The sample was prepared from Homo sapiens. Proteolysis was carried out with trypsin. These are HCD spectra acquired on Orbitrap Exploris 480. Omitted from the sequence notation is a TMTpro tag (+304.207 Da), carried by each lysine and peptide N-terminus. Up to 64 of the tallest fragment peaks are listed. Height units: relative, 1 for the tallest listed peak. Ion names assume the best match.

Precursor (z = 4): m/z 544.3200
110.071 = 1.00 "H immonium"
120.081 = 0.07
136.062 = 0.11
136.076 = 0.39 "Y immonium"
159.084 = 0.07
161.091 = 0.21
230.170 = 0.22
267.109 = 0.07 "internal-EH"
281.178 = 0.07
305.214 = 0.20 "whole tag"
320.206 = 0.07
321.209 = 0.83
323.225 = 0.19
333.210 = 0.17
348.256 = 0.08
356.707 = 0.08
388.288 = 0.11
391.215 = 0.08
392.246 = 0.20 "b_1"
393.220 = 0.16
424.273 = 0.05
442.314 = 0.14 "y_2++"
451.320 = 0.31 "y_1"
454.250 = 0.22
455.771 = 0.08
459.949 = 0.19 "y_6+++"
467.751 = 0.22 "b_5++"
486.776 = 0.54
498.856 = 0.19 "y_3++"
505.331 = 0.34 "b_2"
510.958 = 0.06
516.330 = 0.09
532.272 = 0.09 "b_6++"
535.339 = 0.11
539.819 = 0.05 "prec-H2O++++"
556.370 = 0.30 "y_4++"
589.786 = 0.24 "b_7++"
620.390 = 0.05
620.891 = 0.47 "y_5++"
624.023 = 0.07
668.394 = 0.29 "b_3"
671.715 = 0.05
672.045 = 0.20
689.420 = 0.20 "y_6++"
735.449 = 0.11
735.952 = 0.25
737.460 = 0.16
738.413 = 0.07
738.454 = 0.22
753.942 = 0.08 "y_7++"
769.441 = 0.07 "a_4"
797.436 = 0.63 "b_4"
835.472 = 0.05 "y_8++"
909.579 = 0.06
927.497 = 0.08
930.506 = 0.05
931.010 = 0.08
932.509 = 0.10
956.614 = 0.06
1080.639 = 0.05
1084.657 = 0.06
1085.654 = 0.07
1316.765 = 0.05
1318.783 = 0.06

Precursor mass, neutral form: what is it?
2173.251 Da; that is (m/z − 1.00728) times 4.

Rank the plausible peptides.
1) SIYEHEDIKK: 99%

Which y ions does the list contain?
y1, y2, y3, y4, y5, y6, y7 and y8.